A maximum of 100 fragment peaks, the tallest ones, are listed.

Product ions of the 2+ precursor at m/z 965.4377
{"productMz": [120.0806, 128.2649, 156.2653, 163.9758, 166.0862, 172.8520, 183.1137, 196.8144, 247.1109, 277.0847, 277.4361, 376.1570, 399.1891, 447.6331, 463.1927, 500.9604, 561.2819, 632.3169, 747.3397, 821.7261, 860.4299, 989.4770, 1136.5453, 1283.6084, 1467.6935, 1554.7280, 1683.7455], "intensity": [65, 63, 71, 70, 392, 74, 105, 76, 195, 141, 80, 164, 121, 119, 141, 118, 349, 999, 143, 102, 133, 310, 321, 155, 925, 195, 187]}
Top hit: VM(+15.99)ESPSFFELDAPAW(+31.99)R
ID confidence: 0.85
Runners-up: n/a
Chemical formula: C87H124N20O28S
Calculated monoisotopic mass: 1928.8615 Da
Bonds covered: 10 of 15
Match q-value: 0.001
Taxon: Trichoplusia ni
Observed mass: 1928.861 Da
Residues the ladder does not order: V1-M2, P5-S6, P13-R16
Ions assigned:
632.3169,y5
1467.6935,y12
561.2819,y4
1136.5453,y9
989.4770,y8
247.1109,b2
1554.7280,y13
1683.7455,y14
376.1570,b3
1283.6084,y10
747.3397,y6
463.1927,b4
277.0847,internal M(+15.99)E
860.4299,y7
399.1891,b4-64
183.1137,b2-64
120.0806,imm(F)

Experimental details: The study's record names Spodoptera frugiperda and Trichoplusia ni. Experimental condition: strain: High Five; material: cells; extract: tryptic peptides, high pH reversed-phase prefractionated; method: MaxQuant Andromeda peak list, HCD FTMS. The proteins had been digested by trypsin. Fragments with a clear isotope pattern were recalculated as singly charged ions.